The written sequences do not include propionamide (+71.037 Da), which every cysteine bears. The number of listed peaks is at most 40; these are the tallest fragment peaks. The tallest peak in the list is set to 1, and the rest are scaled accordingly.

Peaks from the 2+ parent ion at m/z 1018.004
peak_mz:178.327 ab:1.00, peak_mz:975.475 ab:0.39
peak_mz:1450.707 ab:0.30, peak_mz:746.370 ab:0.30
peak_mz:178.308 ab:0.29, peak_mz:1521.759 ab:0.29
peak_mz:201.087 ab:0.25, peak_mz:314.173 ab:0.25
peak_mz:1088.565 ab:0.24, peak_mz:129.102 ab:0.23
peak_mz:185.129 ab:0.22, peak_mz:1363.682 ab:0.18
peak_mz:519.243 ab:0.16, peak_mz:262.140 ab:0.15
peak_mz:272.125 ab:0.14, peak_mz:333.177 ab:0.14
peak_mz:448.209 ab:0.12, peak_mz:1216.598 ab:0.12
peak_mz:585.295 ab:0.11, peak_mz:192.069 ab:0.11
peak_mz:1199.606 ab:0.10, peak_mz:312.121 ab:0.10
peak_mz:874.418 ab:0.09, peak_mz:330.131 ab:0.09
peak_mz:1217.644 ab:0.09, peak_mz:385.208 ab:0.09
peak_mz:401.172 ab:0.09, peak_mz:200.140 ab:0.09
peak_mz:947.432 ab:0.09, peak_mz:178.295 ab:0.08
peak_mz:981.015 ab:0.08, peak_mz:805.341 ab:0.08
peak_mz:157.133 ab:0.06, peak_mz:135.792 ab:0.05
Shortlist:
1. LAEAEASFQITQGGIADAKD: firm, 99%
Mods: none | Calculated mass: 2033.9906 Da | Intensity explained: 66% | Neutral mass: 2033.993 Da
Matched peaks:
ion	m/z
y10	975.475
y14	1450.707
y8	746.370
y15	1521.759
AE internal	201.087
b3	314.173
y11	1088.565
b2	185.129
y13	1363.682
y5	519.243
y2	262.140
AEA internal	272.125
y3	333.177
y4	448.209
y12	1216.598
b6	585.295
y12-NH3	1199.606
EAE-H2O internal	312.121
y9	874.418
EAE internal	330.131
b4	385.208
AK internal	200.140
b9	947.432
a2	157.133

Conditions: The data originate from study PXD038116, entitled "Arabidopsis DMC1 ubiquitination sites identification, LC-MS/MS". Sample conditions: organism: Arabidopsis thaliana; material: recombinant DMC1 protein purified from Escherichia coli; treatment: in vitro ubiquitination assay. The digest was prepared with trypsin. Run on Orbitrap Fusion Lumos.